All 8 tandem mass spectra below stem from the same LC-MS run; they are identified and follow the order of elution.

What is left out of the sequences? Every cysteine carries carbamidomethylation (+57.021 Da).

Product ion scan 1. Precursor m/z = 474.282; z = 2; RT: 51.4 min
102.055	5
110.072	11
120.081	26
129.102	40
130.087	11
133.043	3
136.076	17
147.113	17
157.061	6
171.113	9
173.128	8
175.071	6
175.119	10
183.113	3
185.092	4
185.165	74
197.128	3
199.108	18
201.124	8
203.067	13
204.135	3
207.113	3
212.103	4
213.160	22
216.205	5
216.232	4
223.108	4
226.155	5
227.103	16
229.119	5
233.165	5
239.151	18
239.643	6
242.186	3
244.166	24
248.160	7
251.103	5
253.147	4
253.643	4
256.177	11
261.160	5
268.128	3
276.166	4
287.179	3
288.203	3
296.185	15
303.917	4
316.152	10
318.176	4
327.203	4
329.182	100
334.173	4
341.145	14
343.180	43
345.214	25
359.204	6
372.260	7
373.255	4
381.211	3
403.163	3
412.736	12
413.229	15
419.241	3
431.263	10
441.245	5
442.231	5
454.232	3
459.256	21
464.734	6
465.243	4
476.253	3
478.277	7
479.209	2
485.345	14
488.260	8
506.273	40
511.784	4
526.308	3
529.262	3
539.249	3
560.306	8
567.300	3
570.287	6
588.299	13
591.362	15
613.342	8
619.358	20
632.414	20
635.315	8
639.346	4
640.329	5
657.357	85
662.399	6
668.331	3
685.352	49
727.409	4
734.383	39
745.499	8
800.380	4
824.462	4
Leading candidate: SDLFLKPK
Estimated confidence: very likely, 90%
Backbone bonds with an ion: 6 of 7; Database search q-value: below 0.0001; Taxon: Mus musculus; Measured neutral mass: 946.549 Da
Annotated peaks: 120.08: imm(F), 129.10: y1-H2O, 130.09: y1-NH3, 147.11: y1, 175.07: a2, 203.07: b2, 226.16: y2-H2O, 244.17: y2, 316.15: b3, 372.26: y3, 373.26: y6(2+), 485.35: y4, 632.41: y5, 745.50: y6
Likely also present: VRYSLDPENPTK, 3+, precursor 473.58. Ions: 248.16: y2, 256.18: b2, 345.21: y3, 419.24: b3, 459.26: y4, 506.27: b4, 588.30: y5, 619.36: b5, 685.35: y6, 734.38: b6, 800.38: y7

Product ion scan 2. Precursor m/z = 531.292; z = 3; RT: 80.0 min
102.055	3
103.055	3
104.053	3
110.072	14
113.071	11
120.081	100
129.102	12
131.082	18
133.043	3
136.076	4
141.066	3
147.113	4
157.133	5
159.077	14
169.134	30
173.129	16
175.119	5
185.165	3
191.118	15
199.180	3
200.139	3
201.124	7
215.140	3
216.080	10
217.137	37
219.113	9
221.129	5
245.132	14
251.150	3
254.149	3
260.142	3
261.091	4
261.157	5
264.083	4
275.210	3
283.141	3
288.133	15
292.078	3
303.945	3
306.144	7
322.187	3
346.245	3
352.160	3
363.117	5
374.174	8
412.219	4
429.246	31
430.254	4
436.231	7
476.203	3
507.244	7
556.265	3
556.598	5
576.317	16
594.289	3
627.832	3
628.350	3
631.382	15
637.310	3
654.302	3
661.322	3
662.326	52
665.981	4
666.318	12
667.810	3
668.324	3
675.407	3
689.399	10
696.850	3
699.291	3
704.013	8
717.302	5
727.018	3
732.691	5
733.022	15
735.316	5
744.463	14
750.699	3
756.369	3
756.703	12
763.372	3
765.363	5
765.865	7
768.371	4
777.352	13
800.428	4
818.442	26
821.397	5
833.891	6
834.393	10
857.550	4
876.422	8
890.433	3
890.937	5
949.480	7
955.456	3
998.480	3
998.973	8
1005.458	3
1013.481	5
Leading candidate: CMALSTAILVGEAKK
Estimated confidence: very likely, 90%
Backbone bonds with an ion: 9 of 14; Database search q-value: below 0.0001; Taxon: Mus musculus; Measured neutral mass: 1590.854 Da
Annotated peaks: 102.06: imm(E), 104.05: imm(M), 129.10: y1-H2O, 133.04: a1, 147.11: y1, 264.08: a2, 275.21: y2, 292.08: b2, 346.25: y3, 363.12: b3, 476.20: b4, 631.38: y6, 717.30: b7-H2O, 735.32: b7, 744.46: y7, 857.55: y8

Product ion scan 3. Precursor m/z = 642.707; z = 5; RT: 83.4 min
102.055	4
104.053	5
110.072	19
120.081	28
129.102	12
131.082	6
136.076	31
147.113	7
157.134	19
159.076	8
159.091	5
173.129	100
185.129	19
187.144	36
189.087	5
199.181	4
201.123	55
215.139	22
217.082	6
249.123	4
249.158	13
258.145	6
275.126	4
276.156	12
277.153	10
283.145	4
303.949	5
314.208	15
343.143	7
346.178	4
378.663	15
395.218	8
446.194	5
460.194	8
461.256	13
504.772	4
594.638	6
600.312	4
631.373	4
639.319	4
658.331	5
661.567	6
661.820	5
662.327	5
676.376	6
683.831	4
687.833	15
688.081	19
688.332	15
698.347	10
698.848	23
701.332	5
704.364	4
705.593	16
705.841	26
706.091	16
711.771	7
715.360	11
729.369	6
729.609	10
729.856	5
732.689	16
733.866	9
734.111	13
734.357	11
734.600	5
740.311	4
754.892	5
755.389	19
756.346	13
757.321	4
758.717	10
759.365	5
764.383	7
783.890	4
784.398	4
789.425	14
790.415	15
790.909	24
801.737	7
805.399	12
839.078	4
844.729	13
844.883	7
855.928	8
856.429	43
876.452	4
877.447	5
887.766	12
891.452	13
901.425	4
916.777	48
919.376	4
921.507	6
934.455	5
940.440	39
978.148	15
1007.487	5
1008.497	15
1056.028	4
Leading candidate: HHHTDGAYFGTGFPHMLFMVHPEYRPK
Estimated confidence: very likely, 90%
Backbone bonds with an ion: 8 of 26; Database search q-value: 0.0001; Measured neutral mass: 3208.499 Da
Annotated peaks: 102.06: imm(E), 104.05: imm(M), 110.07: imm(H), 120.08: imm(F), 129.10: y1-H2O, 136.08: imm(Y), 147.11: y1, 275.13: b2, 343.14: b6(2+), 378.66: b7(2+), 395.22: y6(2+), 460.19: b8(2+), 504.77: y8-NH3(2+), 594.64: y14(3+), 715.36: y18(3+), 764.38: y19(3+), 789.43: y6, 891.45: y14(2+), 919.38: b8

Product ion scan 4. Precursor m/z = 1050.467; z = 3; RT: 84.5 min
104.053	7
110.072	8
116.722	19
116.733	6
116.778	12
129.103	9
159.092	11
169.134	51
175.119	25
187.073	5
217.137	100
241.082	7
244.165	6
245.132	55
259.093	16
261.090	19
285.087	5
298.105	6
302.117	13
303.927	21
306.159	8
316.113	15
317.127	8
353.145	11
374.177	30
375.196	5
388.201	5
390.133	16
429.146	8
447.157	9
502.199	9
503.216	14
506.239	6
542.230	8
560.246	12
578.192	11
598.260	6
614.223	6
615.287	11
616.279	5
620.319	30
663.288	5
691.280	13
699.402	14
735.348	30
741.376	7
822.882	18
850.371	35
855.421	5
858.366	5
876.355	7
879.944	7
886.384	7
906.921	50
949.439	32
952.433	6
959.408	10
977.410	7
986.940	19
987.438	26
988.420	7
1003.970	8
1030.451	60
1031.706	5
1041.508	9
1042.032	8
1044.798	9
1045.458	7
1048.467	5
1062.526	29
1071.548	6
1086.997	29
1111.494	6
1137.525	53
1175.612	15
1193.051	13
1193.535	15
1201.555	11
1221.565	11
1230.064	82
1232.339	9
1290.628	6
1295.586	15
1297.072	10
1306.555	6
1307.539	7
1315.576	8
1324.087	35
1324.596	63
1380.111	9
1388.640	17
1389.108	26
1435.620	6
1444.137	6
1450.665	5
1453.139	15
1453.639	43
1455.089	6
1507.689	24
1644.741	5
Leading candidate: IMEEGMGQTISCPAHGCDILVDDNTVMR
Estimated confidence: near certain, 99%
Backbone bonds with an ion: 23 of 27; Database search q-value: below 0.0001; Taxon: Mus musculus; Measured neutral mass: 3148.379 Da
Annotated peaks: 104.05: imm(M), 110.07: imm(H), 175.12: y1, 187.07: EG internal, 217.14: a2, 241.08: EE-H2O internal, 245.13: b2, 259.09: EE internal, 261.09: ME internal, 298.11: EEG-H2O internal, 306.16: y2, 316.11: EEG internal, 317.13: MGQ internal, 374.18: b3, 388.20: y3-NH3, 390.13: MEE internal, 447.16: MEEG internal, 503.22: b4, 542.23: b5-H2O, 560.25: b5, 620.32: y5, 663.29: a6, 691.28: b6, 735.35: y6, 822.88: y14(2+), 850.37: y7, 876.36: b8, 906.92: y16(2+), 949.44: y8, 959.41: b9-H2O, 977.41: b9, 986.94: y17(2+), 987.44: y17(2+) isotope, 1030.45: y18(2+), 1044.80: precursor-NH3(3+), 1062.53: y9, 1087.00: y19(2+), 1137.53: y20(2+), 1175.61: y10, 1193.05: y21-NH3(2+), 1201.56: y21(2+), 1221.57: y22-NH3(2+), 1230.06: y22(2+), 1290.63: y11, 1295.59: y23(2+), 1315.58: y24-NH3(2+), 1324.09: y24(2+), 1324.60: y24(2+) isotope, 1380.11: y25-NH3(2+), 1444.14: y26-H2O(2+), 1450.67: y12, 1453.14: y26(2+), 1453.64: y26(2+) isotope, 1507.69: y13, 1644.74: y14

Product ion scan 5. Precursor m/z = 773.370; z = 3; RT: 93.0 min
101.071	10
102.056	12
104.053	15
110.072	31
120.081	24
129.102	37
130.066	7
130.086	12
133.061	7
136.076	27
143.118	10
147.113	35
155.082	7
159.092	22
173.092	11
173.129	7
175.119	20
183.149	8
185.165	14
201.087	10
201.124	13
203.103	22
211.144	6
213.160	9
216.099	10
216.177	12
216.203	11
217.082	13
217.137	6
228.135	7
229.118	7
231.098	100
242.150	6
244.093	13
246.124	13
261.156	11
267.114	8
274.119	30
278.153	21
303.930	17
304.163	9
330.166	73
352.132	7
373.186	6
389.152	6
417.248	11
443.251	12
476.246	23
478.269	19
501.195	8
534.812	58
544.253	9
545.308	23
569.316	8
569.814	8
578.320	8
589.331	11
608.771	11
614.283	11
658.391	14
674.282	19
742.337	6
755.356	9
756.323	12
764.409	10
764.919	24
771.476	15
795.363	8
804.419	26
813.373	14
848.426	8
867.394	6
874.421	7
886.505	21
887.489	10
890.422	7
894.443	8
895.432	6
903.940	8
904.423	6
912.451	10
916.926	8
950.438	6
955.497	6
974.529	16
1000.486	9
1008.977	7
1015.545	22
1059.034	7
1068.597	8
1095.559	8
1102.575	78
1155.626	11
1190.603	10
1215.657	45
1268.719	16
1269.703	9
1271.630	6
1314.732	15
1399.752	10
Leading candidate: DQEQLQAWESEGLSQISQNK
Estimated confidence: near certain, 99%
Backbone bonds with an ion: 12 of 19; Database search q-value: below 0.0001; Taxon: Mus musculus; Measured neutral mass: 2317.088 Da
Annotated peaks: 101.07: imm(Q), 102.06: imm(E), 129.10: y1-H2O, 130.09: y1-NH3, 147.11: y1, 159.09: imm(W), 216.10: a2, 244.09: b2, 261.16: y2, 476.25: y4, 501.20: b4, 589.33: y5, 614.28: b5, 742.34: b6, 795.36: b7-H2O, 804.42: y7, 813.37: b7, 974.53: y9, 1190.60: y11
Likely also present: TEVLSEDLLQIER, 2+, precursor 772.92. Ions: 175.12: y1, 231.10: b2, 304.16: y2, 330.17: b3, 417.25: y3, 443.25: b4, 545.31: y4, 658.39: y5, 771.48: y6, 886.51: y7, 1015.55: y8, 1102.58: y9, 1215.66: y10, 1314.73: y11

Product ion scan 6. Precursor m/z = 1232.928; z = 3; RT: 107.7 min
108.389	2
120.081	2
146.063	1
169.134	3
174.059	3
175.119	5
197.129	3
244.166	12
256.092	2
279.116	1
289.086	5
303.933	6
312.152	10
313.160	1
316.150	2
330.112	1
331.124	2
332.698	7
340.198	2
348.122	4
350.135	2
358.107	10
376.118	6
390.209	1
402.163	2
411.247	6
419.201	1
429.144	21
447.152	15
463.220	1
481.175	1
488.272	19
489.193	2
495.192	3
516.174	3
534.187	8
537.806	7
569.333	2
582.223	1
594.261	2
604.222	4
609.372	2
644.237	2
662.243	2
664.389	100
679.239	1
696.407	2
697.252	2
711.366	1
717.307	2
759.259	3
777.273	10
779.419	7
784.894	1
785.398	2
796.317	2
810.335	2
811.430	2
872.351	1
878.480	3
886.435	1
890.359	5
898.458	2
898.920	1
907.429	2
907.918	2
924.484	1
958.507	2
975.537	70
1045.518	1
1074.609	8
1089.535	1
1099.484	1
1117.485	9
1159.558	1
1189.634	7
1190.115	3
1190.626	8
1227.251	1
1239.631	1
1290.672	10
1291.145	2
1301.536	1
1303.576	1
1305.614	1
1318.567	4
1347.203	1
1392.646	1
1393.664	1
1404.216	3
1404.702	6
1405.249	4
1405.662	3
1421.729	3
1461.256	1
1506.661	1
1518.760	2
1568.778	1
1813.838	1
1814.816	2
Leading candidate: [Acetyl]-MDSASQDINLNSPNKGVLSDFMTDVPVDPGVVHR
Estimated confidence: near certain, 99%
Backbone bonds with an ion: 23 of 33; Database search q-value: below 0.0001; Taxon: Mus musculus; Measured neutral mass: 3695.762 Da
Annotated peaks: 120.08: imm(F), 146.06: a1, 169.13: VP-CO internal, 174.06: b1, 175.12: y1, 197.13: VP internal, 279.12: FM internal, 289.09: b2, 316.15: LSD internal, 331.12: SQD internal, 332.70: y6(2+), 340.20: PNK internal, 348.12: a3, 350.14: SDF internal, 358.11: b3-H2O, 376.12: b3, 390.21: y7(2+), 402.16: ASQD internal, 411.25: y3, 429.14: b4-H2O, 447.15: b4, 463.22: LSDF internal, 481.18: SDFM internal, 488.27: y9(2+), 495.19: DFMT internal, 516.17: b5-H2O, 534.19: b5, 537.81: y10(2+), 609.37: PNKGVL internal, 644.24: b6-H2O, 662.24: b6, 664.39: y6, 711.37: y13(2+), 759.26: b7-H2O, 777.27: b7, 779.42: y7, 784.89: y14(2+), 785.40: y14(2+) isotope, 872.35: b8-H2O, 878.48: y8, 890.36: b8, 898.92: b17-NH3(2+), 907.43: b17(2+), 958.51: y9-NH3, 975.54: y9, 1074.61: y10, 1099.48: b10-H2O, 1117.49: b10, 1189.63: y11, 1190.12: y22(2+), 1190.63: y22(2+) isotope, 1227.25: precursor-NH3(3+), 1290.67: y12, 1301.54: b12-NH3, 1303.58: b24-NH3(2+), 1318.57: b12, 1347.20: y25(2+), 1404.22: y26(2+), 1404.70: y13-NH3, 1421.73: y13, 1568.78: y14, 1813.84: b17

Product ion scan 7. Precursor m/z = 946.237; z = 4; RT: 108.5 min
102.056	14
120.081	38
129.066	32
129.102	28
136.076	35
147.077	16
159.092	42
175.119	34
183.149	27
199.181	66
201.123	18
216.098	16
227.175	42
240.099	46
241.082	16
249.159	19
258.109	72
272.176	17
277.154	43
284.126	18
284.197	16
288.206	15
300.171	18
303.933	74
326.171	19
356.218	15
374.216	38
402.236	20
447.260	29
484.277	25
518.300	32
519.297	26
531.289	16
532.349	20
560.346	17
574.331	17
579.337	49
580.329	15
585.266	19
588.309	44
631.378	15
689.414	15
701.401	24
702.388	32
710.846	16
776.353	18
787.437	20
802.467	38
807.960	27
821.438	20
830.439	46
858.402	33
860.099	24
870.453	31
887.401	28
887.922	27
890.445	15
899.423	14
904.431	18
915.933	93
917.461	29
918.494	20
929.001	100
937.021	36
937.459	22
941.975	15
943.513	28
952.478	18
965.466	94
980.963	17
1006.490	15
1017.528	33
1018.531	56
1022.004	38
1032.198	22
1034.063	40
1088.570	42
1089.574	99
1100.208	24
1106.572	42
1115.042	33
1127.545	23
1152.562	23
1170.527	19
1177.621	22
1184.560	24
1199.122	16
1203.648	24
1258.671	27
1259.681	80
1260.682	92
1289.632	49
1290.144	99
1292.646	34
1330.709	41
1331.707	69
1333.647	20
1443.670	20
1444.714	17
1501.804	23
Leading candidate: LIEQPELASKVDMVWIVGGSSVYQEAMNQPGHLR
Estimated confidence: very likely, 90%
Backbone bonds with an ion: 15 of 33; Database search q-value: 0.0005; Taxon: Mus musculus; Measured neutral mass: 3780.919 Da
Annotated peaks: 102.06: imm(E), 136.08: imm(Y), 159.09: imm(W), 175.12: y1, 199.18: a2, 227.18: b2, 288.21: y2, 356.22: b3, 484.28: b4, 579.34: y5, 821.44: y7, 870.45: b15(2+), 915.93: y17(2+), 918.49: b16-NH3(2+), 941.98: precursor-NH3(4+), 952.48: y8, 965.47: y18(2+), 1006.49: y9-NH3, 1022.00: y19(2+), 1100.21: y30(3+), 1115.04: y20(2+), 1152.56: y10, 1443.67: y12, 1444.71: y26(2+)
Likely also present: LYIGLAGLATDVQTVAQR, 2+, precursor 945.03. Ions: 277.15: b2, 374.22: y3, 447.26: b4, 560.35: b5, 574.33: y5, 631.38: b6, 702.39: y6, 1017.53: y9, 1088.57: y10, 1258.67: y12

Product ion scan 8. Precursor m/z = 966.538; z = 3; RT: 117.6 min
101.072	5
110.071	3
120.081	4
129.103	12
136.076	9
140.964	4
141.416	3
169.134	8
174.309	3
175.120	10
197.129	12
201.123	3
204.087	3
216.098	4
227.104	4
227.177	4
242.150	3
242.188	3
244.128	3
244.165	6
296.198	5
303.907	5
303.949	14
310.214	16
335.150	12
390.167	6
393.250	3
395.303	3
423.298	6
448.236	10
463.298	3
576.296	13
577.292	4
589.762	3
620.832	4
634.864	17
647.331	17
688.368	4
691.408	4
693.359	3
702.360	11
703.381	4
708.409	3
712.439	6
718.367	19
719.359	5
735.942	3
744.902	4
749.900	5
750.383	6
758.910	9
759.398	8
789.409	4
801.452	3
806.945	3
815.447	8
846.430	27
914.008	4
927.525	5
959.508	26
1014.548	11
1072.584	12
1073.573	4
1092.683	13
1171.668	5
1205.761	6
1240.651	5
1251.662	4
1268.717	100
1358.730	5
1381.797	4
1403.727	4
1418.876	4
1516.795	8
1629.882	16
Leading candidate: KIAASLQSQSPEYLLPVLIQAAQLCR
Estimated confidence: near certain, 99%
Backbone bonds with an ion: 18 of 25; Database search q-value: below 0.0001; Taxon: Mus musculus; Measured neutral mass: 2896.592 Da
Annotated peaks: 101.07: imm(Q), 136.08: imm(Y), 169.13: PV-CO internal, 175.12: y1, 197.13: PV internal, 201.12: SL internal, 216.10: QS internal, 227.10: PE internal, 227.18: LL internal, 242.15: LQ internal, 242.19: b2, 296.20: b3-NH3, 310.21: LPV internal, 335.15: y2, 390.17: PEY internal, 423.30: LLPV internal, 448.24: y3, 576.30: y4, 620.83: b12(2+), 634.86: y11(2+), 647.33: y5, 691.41: y12(2+), 693.36: b13-H2O(2+), 702.36: b13(2+), 712.44: b7, 718.37: y6, 749.90: b14-H2O(2+), 750.38: b14-NH3(2+), 758.91: b14(2+), 806.95: b15-NH3(2+), 815.45: b15(2+), 846.43: y7, 927.53: b9, 959.51: y8, 1014.55: b10, 1072.58: y9, 1171.67: y10, 1240.65: b12, 1268.72: y11, 1381.80: y12, 1403.73: b13, 1516.80: b14, 1629.88: b15

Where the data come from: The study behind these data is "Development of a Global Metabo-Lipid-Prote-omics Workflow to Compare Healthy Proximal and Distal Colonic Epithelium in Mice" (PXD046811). Source species: Mus musculus. Sample conditions: genotype: wild type; health: healthy. The proteins were cleaved with trypsin. Instrument: Q Exactive HF-X (fragmentation by HCD).